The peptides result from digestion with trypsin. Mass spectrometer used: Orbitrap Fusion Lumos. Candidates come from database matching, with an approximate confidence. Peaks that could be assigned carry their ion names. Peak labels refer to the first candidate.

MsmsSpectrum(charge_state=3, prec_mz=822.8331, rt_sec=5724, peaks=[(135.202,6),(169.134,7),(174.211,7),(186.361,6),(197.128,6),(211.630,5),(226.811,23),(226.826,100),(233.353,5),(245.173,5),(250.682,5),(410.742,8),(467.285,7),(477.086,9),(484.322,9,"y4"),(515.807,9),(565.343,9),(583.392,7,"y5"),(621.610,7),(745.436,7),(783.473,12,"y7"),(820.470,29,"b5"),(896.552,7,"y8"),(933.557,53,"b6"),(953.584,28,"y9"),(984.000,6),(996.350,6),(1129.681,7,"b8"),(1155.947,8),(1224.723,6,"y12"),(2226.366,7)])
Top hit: [+304.2071]-LTTAELPVIASLGIAEVPVIR (high)
Modified residues: a TMTpro tag on the N-terminus | Chemical formula: C107[13C]7H197N25[15N]2O32 | Backbone bonds with an ion: 9 of 20 | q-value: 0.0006 | Observed mass: 2465.477 Da | Residues whose order the peaks leave open: L1-E5, P7-V8, A10-L12, A15-E16, P18-R21